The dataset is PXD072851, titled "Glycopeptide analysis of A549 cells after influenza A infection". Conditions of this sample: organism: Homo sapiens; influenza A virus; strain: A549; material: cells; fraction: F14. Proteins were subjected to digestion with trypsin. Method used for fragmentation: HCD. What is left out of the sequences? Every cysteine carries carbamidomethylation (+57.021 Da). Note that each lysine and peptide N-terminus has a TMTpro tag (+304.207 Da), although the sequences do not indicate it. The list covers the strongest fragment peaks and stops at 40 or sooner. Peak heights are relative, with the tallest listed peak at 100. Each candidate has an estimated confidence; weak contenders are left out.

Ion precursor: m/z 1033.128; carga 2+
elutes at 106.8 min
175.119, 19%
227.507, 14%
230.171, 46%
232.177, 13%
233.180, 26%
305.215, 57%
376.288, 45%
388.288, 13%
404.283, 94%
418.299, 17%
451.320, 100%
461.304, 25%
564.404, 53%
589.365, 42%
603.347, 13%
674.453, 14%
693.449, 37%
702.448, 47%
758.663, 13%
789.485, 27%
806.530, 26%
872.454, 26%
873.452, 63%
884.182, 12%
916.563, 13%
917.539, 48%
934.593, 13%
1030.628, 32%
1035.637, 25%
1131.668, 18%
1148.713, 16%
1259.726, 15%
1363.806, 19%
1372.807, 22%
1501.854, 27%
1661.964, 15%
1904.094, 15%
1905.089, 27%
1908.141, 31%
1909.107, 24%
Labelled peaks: 451.320 y1, 404.283 b1, 305.215 whole tag, 564.404 y2, 917.539 b6, 702.448 b4, 376.288 a1, 589.365 b3, 693.449 y3, 1030.628 b7, 789.485 b5, 1501.854 b11, 806.530 y4, 461.304 b2, 1035.637 y6, 1372.807 b10, 1363.806 y9, 1131.668 b8, 1148.713 y7, 1661.964 y12, 1259.726 b9, 674.453 a4, 934.593 y5
Interpretation: VGQLSQLTQLELK
Confidence: very high
PTMs: only the fixed ones | Formula: C80[13C]14H163N19[15N]4O27 | Monoisotopic mass: 2064.2440 Da | Matched intensity: 68% | Bonds covered: 12 of 12 | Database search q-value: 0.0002 | Taxon: Homo sapiens | Stretches of unproven order: none